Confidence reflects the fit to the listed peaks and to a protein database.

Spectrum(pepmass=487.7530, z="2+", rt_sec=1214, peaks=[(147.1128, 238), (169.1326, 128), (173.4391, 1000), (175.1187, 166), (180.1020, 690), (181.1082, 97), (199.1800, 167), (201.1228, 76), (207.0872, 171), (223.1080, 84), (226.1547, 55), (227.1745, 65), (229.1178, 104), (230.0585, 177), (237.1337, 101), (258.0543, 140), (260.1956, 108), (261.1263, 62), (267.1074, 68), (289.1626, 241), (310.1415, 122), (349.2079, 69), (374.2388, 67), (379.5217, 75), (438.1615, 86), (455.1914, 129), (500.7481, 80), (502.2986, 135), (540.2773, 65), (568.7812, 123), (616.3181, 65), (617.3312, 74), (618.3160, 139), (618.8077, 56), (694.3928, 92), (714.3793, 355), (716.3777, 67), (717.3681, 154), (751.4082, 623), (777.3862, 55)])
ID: LM[Oxidation]PDAGNIK
Posterior probability: 99%
Close rivals: nothing close
Modified residues: oxidation on M2; Elemental formula: C41H71N11O14S; Monoisotopic mass: 973.4903 Da; Matched intensity: 18%; Cleavages seen: 6 of 8; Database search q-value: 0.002; From protein: ABC-type transport system, ATP-binding protein (CD630_07850, Q189Y0); Position in protein: 51-59; Observed mass: 973.491 Da
What each peak is: y1+ at 147.11; y2+ at 260.20; b2+ at 261.13; y3+ at 374.24; b4-H2O+ at 455.19; y5+ at 502.30; y6+ at 617.33; y7+ at 714.38

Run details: The origin of the sample is Clostridioides difficile 630. Conditions of this sample: strain: 630; material: cell lysate; extract: RNA-bait pull-down eluate (streptavidin beads). Proteolytic enzyme: trypsin. Spectra were recorded on Orbitrap Fusion using HCD fragmentation.